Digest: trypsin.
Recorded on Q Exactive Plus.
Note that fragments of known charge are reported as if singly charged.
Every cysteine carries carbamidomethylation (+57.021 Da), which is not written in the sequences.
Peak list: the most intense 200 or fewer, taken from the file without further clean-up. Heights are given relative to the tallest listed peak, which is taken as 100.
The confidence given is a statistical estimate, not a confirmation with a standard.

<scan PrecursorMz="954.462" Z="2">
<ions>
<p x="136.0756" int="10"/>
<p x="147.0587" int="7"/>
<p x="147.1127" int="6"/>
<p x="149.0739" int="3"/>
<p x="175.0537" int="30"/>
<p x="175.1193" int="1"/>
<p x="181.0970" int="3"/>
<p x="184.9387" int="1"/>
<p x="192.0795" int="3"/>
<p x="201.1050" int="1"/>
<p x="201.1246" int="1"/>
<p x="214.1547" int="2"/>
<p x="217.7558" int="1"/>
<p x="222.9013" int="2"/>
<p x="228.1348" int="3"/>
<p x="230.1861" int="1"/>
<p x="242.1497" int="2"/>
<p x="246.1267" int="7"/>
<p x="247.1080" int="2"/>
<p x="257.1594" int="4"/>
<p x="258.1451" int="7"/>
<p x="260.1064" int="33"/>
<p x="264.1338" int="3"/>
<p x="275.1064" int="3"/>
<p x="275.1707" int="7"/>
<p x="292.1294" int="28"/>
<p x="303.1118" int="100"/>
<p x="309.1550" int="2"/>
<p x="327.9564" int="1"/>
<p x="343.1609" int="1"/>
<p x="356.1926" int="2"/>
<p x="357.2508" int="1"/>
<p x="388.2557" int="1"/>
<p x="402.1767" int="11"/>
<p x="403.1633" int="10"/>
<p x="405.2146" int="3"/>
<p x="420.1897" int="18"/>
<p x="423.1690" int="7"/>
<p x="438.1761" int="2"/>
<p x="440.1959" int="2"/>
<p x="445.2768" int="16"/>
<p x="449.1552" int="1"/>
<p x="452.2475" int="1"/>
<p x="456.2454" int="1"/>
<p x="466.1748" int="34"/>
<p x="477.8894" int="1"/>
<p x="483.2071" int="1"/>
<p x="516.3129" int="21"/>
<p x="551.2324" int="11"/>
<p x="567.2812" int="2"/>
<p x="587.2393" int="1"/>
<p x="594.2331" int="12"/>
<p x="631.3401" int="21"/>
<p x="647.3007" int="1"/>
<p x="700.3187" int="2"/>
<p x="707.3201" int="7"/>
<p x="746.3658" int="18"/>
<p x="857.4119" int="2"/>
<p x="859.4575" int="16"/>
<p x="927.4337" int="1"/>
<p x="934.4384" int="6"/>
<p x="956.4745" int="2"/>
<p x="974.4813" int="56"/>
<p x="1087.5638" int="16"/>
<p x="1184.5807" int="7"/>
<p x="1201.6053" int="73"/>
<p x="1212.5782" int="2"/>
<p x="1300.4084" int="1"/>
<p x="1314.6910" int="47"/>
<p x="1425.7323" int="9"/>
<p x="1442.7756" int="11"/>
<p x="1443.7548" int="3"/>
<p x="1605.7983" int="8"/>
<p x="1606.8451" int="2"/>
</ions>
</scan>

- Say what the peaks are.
  136.0756: imm Y | 147.0587: a(1) | 147.1127: y(1) | 175.0537: b(1) | 214.1547: internal QI-28 | 228.1348: internal IN | 242.1497: internal QI | 257.1594: y(2)-18 | 258.1451: y(2)-17 | 264.1338: internal QY-28 | 275.1707: y(2) | 292.1294: internal QY | 303.1118: b(2) | 343.1609: internal NID | 356.1926: internal QIN | 388.2557: y(3) | 405.2146: internal YQI | 420.1897: internal QYQ | 438.1761: a(3) | 445.2768: y(4) | 456.2454: internal INID | 466.1748: b(3) | 516.3129: y(5) | 594.2331: b(4) | 631.3401: y(6) | 707.3201: b(5) | 746.3658: y(7) | 859.4575: y(8) | 934.4384: b(7) | 956.4745: y(9)-18 | 974.4813: y(9) | 1087.5638: y(10) | 1184.5807: y(11)-17 | 1201.6053: y(11) | 1314.6910: y(12) | 1425.7323: y(13)-17 | 1605.7983: y(14)

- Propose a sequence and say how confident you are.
  [Carbamyl]-MQYQINIDIDDAGLQK
ID confidence: fairly high, 90%